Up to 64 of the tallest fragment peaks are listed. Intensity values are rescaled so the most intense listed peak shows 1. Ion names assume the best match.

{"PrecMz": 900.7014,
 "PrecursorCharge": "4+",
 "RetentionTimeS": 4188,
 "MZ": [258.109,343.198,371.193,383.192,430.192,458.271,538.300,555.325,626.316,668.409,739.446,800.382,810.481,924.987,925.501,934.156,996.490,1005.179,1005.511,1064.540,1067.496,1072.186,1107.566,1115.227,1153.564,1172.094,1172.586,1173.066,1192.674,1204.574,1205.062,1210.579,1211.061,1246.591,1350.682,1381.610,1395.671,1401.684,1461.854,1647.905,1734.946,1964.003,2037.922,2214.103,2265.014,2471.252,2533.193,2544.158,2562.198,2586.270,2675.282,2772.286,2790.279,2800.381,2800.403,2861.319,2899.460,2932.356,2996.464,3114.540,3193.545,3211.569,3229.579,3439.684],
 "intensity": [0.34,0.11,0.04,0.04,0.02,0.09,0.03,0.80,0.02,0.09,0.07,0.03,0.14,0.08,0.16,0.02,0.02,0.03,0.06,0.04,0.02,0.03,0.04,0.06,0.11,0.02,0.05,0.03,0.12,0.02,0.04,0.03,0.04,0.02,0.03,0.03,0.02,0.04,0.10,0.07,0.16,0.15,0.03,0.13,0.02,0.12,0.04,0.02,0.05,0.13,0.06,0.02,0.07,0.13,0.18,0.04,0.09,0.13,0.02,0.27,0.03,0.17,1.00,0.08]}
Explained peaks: 458.271 = y4+, 555.325 = y5+ +P, 668.409 = y6+ +L, 739.446 = y7+ +A, 810.481 = y8+ +A, 925.501 = y9+ +D, 1192.674 = y12+ +PGL, 1461.854 = y14+ +RI, 1647.905 = y16+ +AD, 1734.946 = y17+ +S, 924.987 = y18++ +N, 1964.003 = y19+ +D, 2214.103 = y21+ +SY, 1107.566 = y21++, 1172.094 = y22++ +E, 2471.252 = y23+ +K, 2586.270 = y24+ +D, 2800.403 = y26+ +TL, 934.156 = y26+++, 2899.460 = y27+ +V, 1005.179 = y28+++ +N, 3114.540 = y29+ +T, 3229.579 = y30+ +N(deam), 258.109 = b3+ +AAD, 371.193 = b4+ +I, 800.382 = b8+, 1204.574 = b22++, 2562.198 = b24+ +PG, 2675.282 = b25+ +L, 2790.279 = b26+ +D, 1395.671 = b26++, 2861.319 = b27+ +A, 2932.356 = b28+ +A, 538.300 = y5-NH3+, 2996.464 = y28-NH3+, 3211.569 = y30-H2O+, 3439.684 = y32-H2O+, 996.490 = b10-H2O+, 2544.158 = b24-H2O+, 2772.286 = b26-H2O+, 343.198 = a4+, 383.192 = internal PGLD, 430.192 = internal N(deam)TNV, 1005.511 = y28+++ 13C, 1172.586 = y22++ 13C
Best candidate: AADIN(deam)TNVTLDKESYDNSADRIPGLDAALPPVSR
Reliability: weak
Alternative assignments: AADINTN(deam)VTLDKESYDNSADRIPGLDAALPPVSR - very weak
Protein's organism: Sordaria macrospora | Measured neutral mass: 3598.776 Da

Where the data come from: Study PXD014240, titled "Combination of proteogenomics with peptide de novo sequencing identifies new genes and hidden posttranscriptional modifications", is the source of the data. The biological source of the sample is Sordaria macrospora. Recorded for this sample: strain: R19027 (wild type); genotype: wild type; genome: PRJNA391581; material: mycelium; time: 7 days; medium: BMM liquid medium; method: trypsin digestion, pH 8. Peptides were produced with trypsin as the protease.